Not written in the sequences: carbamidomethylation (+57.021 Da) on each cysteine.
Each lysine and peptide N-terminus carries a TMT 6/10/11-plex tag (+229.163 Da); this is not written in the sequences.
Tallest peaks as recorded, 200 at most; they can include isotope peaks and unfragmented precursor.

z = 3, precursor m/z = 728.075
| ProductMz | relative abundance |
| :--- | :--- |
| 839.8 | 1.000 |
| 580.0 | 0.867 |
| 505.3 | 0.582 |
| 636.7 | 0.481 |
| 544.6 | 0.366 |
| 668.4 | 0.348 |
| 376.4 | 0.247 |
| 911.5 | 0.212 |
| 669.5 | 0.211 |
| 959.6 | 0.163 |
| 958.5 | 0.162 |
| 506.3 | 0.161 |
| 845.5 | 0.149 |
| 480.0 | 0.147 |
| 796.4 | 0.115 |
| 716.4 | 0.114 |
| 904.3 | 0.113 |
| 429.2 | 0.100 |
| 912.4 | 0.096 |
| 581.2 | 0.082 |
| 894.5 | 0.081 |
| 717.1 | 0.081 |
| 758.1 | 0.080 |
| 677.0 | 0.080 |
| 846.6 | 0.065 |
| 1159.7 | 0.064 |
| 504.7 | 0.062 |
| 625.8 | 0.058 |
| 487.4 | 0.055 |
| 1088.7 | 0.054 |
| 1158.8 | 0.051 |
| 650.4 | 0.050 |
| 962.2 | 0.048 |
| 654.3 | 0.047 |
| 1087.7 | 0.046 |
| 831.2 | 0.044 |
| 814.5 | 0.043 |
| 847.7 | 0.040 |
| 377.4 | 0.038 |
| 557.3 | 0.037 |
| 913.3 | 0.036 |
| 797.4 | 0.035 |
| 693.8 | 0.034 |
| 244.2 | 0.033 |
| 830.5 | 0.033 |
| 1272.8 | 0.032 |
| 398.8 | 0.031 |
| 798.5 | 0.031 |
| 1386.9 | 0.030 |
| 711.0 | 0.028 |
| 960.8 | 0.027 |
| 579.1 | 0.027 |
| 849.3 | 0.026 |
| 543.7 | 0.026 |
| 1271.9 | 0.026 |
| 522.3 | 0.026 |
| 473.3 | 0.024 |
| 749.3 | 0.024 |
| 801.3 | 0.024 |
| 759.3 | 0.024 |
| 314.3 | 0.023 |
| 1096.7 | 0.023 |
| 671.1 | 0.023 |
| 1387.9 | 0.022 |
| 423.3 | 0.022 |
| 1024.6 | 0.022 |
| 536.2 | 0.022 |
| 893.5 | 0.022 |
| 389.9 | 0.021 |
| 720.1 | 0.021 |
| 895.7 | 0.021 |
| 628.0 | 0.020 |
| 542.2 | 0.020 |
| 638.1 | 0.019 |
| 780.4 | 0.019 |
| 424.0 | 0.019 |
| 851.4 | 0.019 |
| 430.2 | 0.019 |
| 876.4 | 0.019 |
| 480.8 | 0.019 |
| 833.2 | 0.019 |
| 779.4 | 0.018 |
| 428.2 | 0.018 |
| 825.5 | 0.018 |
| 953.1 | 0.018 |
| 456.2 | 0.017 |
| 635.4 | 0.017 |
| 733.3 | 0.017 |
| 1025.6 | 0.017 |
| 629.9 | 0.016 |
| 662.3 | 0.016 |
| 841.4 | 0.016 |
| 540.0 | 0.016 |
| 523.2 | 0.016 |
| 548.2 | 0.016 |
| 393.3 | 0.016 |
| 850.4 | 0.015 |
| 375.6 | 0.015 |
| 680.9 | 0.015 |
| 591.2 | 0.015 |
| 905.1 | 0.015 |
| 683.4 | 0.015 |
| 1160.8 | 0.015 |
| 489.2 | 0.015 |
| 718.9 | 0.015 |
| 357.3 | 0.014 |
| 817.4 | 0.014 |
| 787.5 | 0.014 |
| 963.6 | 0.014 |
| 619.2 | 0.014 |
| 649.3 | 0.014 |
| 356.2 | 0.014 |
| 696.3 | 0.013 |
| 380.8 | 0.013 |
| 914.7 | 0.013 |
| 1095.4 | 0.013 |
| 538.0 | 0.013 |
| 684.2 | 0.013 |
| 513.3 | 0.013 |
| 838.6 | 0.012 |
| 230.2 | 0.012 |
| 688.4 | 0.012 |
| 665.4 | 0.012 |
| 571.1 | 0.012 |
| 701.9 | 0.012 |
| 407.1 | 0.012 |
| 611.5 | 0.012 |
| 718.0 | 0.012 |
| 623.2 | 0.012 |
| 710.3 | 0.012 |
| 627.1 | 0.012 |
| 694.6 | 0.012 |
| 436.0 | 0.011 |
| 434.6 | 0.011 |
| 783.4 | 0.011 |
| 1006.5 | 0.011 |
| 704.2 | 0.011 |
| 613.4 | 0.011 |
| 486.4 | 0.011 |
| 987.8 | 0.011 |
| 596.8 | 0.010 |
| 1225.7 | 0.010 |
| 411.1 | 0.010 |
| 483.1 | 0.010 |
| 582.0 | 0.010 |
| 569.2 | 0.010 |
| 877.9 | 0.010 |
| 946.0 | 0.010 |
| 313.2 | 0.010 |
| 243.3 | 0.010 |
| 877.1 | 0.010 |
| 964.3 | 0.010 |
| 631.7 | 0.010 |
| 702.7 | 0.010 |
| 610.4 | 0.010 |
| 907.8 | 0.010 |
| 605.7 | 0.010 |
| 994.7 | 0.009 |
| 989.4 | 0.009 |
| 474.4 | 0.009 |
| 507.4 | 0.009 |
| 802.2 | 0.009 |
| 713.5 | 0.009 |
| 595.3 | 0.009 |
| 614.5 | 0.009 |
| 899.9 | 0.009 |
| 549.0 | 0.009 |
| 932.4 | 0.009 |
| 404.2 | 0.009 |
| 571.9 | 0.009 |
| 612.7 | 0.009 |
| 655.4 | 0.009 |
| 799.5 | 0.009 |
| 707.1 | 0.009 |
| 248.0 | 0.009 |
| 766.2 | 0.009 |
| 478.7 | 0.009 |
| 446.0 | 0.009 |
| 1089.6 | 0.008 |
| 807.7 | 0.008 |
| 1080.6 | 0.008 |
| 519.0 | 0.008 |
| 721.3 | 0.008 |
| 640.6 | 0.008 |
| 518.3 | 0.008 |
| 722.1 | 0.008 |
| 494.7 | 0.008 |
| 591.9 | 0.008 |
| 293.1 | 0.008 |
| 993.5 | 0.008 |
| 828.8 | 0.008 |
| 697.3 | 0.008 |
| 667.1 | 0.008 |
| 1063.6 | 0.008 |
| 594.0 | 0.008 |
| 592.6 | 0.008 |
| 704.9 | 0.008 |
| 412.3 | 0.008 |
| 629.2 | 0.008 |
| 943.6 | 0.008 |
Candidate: YEPLLIEALDQYEK
Chance of being right: 0.99
Modifications: only the fixed ones
Chemical formula: C96[13C]8H162N18[15N]2O30
Calculated mass: 2181.1975 Da
From protein: Exocyst complex subunit 6 (PAPYR_8569, A0ABQ8UF15)
Organism: Paratrimastix pyriformis
Order not fixed by the main ion series: Y1-E2, P3-L5
Fragment annotation:
839.8 → b12 2+
580.0 → b8 2+
505.3 → y2
636.7 → b9 2+
544.6 → b7 2+
668.4 → y3
376.4 → y1
911.5 → y5
958.5 → b6
506.3 → y2 isotope
845.5 → b5
480.0 → b6 2+
796.4 → y4
904.3 → b13 2+
912.4 → y5 isotope
894.5 → y5-NH3
717.1 → y10-H2O 2+
758.1 → b11 2+
846.6 → b5 isotope
487.4 → y2-H2O
1158.8 → b8
650.4 → y3-H2O
1087.7 → b7
377.4 → y1 isotope
797.4 → y4 isotope
398.8 → y4 2+
1271.9 → b9
522.3 → b2
1024.6 → y6
893.5 → y5-H2O
1025.6 → y6 isotope

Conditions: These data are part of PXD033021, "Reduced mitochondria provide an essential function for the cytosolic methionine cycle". Derived from Paratrimastix pyriformis. The sample: material: cells; tmt channels: differential centrifugation subcellular fractions (LOPIT). Enzyme: trypsin. Mass spectrometer Orbitrap Fusion, fragmentation CID. Expect fragment mass errors of up to 0.5 m/z.